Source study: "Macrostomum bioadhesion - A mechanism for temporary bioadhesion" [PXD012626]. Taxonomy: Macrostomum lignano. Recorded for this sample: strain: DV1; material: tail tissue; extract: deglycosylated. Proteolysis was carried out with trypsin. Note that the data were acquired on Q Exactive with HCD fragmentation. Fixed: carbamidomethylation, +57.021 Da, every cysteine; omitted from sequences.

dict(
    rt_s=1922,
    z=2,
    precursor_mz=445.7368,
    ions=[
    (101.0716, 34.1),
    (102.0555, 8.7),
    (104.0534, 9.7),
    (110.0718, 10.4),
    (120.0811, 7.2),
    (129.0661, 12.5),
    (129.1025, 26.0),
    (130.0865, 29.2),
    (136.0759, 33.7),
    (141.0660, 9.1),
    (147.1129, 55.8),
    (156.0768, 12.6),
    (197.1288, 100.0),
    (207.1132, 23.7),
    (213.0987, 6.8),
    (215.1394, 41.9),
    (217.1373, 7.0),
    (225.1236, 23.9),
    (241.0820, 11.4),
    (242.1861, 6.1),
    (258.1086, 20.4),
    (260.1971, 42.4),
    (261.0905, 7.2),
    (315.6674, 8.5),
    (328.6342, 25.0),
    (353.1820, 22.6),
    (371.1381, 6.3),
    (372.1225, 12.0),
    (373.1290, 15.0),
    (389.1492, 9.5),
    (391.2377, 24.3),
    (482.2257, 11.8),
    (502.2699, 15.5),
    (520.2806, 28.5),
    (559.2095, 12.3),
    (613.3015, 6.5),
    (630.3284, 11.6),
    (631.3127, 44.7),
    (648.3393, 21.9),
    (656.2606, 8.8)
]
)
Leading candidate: ELQEMLK
Certainty: high, 99%
Modifications: none; Elemental formula: C38H67N9O13S; Calculated monoisotopic mass: 889.4579 Da; Precursor mass error: +1.3 ppm; Intensity explained: 62%; Bonds covered: 5 of 6; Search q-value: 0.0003; Neutral mass: 889.459 Da
Explained peaks: 101.07 is Q immonium | 102.06 is a(1) | 104.05 is M immonium | 129.10 is y(1)-H2O | 130.09 is y(1)-NH3 | 147.11 is y(1) | 215.14 is a(2) | 225.12 is b(2)-H2O | 242.19 is y(2)-H2O | 258.11 is int. QE | 260.20 is y(2) | 261.09 is int. EM | 315.67 is y(5)-H2O++ | 353.18 is b(3)-H2O | 371.14 is int. QEM-H2O | 389.15 is int. QEM | 391.24 is y(3) | 482.23 is b(4)-H2O | 502.27 is y(4)-H2O | 520.28 is y(4) | 630.33 is y(5)-H2O | 631.31 is y(5)-NH3 | 648.34 is y(5)